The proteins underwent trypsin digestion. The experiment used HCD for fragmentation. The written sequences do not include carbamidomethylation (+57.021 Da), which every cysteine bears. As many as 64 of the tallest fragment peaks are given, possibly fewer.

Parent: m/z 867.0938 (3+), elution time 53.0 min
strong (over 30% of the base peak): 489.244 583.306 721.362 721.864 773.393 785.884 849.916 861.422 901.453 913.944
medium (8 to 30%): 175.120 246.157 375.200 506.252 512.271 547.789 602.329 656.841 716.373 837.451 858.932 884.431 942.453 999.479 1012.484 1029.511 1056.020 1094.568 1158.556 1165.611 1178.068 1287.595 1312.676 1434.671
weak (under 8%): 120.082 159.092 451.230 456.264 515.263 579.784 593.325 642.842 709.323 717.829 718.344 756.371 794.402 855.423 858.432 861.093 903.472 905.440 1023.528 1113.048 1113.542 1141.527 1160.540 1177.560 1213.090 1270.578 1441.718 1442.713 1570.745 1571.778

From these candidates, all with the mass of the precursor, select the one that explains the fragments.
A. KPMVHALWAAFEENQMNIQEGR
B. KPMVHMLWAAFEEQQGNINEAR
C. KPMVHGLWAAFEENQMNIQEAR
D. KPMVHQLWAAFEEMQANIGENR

The answer is B. Matching the b and y ions to the spectrum gives 10 for A, 37 for B, 9 for C and 9 for D.

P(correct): 0.99
Fragment annotation: 120.082 is immonium F | 159.092 is immonium W | 175.120 is y1 | 246.157 is y2 | 375.200 is y3 | 451.230 is y8++ | 456.264 is b4 | 489.244 is y4 | 506.252 is y9-H2O++ | 512.271 is b8++ | 515.263 is y9++ | 547.789 is b9++ | 579.784 is y10++ | 583.306 is b10++ | 593.325 is b5 | 602.329 is y5 | 656.841 is b11++ | 709.323 is y12-NH3++ | 716.373 is y6 | 721.362 is b12++ | 721.864 is b12++ M+1 | 756.371 is y7-NH3 | 773.393 is y7 | 785.884 is b13++ | 837.451 is b7 | 849.916 is b14++ | 861.093 is precursor-H2O+++ | 861.422 is precursor-NH3+++ | 884.431 is y8-NH3 | 901.453 is y8 | 913.944 is b15++ | 942.453 is b16++ | 999.479 is b17++ | 1012.484 is y9-NH3 | 1023.528 is b8 | 1029.511 is y9 | 1056.020 is b18++ | 1094.568 is b9 | 1113.048 is b19++ | 1113.542 is b19++ M+1 | 1141.527 is y10-NH3 | 1158.556 is y10 | 1165.611 is b10 | 1177.560 is b20++ | 1178.068 is b20++ M+1 | 1213.090 is b21++ | 1270.578 is y11-NH3 | 1287.595 is y11 | 1312.676 is b11 | 1434.671 is y12 | 1441.718 is b12 | 1442.713 is b12 M+1